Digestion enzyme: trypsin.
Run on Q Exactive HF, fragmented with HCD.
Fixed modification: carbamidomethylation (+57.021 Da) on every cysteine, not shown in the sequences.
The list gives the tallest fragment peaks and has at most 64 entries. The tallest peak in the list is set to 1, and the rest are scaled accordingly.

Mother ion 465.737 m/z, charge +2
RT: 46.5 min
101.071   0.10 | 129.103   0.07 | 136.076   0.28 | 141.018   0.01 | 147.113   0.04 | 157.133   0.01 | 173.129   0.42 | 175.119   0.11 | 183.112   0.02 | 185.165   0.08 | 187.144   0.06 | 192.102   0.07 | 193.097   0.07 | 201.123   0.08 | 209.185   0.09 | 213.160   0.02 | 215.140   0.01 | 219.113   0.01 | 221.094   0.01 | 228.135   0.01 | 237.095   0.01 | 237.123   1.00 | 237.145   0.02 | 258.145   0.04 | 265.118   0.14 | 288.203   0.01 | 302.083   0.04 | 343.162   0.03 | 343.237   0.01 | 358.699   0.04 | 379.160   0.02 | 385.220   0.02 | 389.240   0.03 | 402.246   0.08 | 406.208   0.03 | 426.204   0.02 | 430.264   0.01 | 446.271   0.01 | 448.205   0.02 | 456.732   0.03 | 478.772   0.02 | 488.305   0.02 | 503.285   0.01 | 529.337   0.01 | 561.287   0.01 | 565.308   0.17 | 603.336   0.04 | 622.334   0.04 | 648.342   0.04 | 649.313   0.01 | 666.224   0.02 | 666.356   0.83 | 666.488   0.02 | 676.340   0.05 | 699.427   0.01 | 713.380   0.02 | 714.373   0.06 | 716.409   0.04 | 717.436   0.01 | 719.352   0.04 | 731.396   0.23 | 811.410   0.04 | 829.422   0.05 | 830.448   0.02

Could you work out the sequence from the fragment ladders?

Taking the precursor at m/z 465.737 with its charge of 2+, we get a neutral mass of 929.459 Da.

The y ladder begins at 19.018 (water plus a proton) and is read from the C-terminus:
y1 175.119: +156.101 = R
y2 288.203: +113.084 = L/I
y3 402.246: +114.043 = N
y4 565.308: +163.062 = Y
y5 666.356: +101.048 = T
y6 829.422: +163.066 = Y
Last y -> MH+ (whole peptide): 101.04 = T

It matches TYTYNIR, which is 929.461 Da by calculation. The masses do not tell L from I, so that choice is not read from the ladders.

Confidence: 99%
Fragment ions:
- imm. Y, 136.076
- y1, 175.119
- int NI, 228.135
- a2, 237.123
- b2, 265.118
- y2, 288.203
- int TYN, 379.160
- y3-NH3, 385.220
- y3, 402.246
- y6-H2O++, 406.208
- precursor-H2O++, 456.732
- y4, 565.308
- y5-H2O, 648.342
- y5, 666.356
- y6-H2O, 811.410
- y6, 829.422